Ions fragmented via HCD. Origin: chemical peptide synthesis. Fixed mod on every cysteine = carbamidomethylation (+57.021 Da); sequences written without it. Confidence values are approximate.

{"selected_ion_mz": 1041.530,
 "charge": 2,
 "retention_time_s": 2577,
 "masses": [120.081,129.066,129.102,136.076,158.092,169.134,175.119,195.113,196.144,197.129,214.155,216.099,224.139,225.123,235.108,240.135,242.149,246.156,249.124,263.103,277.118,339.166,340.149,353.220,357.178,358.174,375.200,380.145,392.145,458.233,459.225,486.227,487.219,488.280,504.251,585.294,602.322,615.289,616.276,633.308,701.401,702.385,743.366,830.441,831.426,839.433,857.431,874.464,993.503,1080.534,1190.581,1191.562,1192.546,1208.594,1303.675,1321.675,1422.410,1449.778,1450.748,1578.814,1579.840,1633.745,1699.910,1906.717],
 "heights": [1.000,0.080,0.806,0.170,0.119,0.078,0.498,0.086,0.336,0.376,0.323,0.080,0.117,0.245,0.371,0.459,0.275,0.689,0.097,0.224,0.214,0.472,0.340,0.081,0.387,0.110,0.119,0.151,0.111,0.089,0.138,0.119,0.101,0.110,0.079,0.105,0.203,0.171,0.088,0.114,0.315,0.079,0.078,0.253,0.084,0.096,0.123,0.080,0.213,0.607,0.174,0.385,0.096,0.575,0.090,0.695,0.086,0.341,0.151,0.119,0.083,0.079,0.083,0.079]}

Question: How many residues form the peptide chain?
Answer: Residues: 17.

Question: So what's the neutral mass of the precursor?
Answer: Evaluating 2 × (m/z − 1.00728) gives 2081.045 Da.

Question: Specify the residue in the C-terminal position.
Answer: Arginine (R)

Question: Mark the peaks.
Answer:
175.119: y1 +R
246.156: y2 +A
375.200: y3 +E
488.280: y4 +I
602.322: y5 +N
701.401: y6 +V
830.441: y7 +E
993.503: y8 +Y
1080.534: y9 +S
1208.594: y10 +Q
1321.675: y11 +L
1449.778: y12 +K
1578.814: y13 +E
242.149: b2 +QL
357.178: b3 +D
504.251: b4 +F
874.464: b7 +EKL
158.092: y1-NH3
358.174: y3-NH3
585.294: y5-NH3
1190.581: y10-H2O
1191.562: y10-NH3
1303.675: y11-H2O
224.139: b2-H2O
225.123: b2-NH3
339.166: b3-H2O
340.149: b3-NH3
487.219: b4-NH3
743.366: b6-H2O
857.431: b7-NH3
214.155: a2
216.099: int(QS)
235.108: int(DF-CO)
249.124: int(FE-CO)
263.103: int(DF)
277.118: int(FE)
380.145: int(SYE)
392.145: int(DFE)
120.081: F immonium
136.076: Y immonium

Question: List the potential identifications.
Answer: QLDFEKLQSYEVNIEAR
Posterior probability: 0.99
Alternative assignments: -

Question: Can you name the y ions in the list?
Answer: y1, y2, y3, y4, y5, y6, y7, y8, y9, y10, y11, y12 and y13.

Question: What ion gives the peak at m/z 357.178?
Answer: The ion observed at m/z 357.178 is b3. It represents the first 3 residues (QLD), charge 1+.

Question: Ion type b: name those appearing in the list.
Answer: b2, b3, b4 and b7.